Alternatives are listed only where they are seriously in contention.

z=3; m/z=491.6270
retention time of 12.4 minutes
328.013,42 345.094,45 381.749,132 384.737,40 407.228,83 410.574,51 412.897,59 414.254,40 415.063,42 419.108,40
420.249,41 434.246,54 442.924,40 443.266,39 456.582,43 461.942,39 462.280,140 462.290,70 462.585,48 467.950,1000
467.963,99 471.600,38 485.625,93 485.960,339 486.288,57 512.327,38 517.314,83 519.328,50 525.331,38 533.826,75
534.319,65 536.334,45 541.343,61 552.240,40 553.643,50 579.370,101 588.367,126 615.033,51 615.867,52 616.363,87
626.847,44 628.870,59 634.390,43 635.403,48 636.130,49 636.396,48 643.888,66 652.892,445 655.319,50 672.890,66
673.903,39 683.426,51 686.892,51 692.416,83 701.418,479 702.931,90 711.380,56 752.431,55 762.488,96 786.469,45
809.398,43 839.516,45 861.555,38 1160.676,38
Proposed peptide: APEKWVKVKYPK
Conf.: 99%
PTMs: none
Precursor mass error: +2.7 ppm
Explained intensity: 52%
Backbone bonds with an ion: 7 of 11
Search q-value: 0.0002
Organism: Mus musculus
Fragment ions:
ion	m/z
y6²⁺	381.749
y3	407.228
b7²⁺	420.249
y11³⁺	467.950
precursor-H2O³⁺	485.625
y4-H2O	517.314
internal KVKY	519.328
b9²⁺	533.826
y9²⁺	588.367
y5	634.390
y10-H2O²⁺	643.888
y10²⁺	652.892
y11-H2O²⁺	692.416
y11²⁺	701.418
b6	711.380
y6	762.488
y7	861.555

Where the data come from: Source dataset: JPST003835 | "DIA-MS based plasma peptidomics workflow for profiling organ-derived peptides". The sample was prepared from Mus musculus. Sample conditions: material: liver; extract: endogenous peptide extract. No protease was used to prepare these peptides. The experiment used timsTOF HT as its mass spectrometer.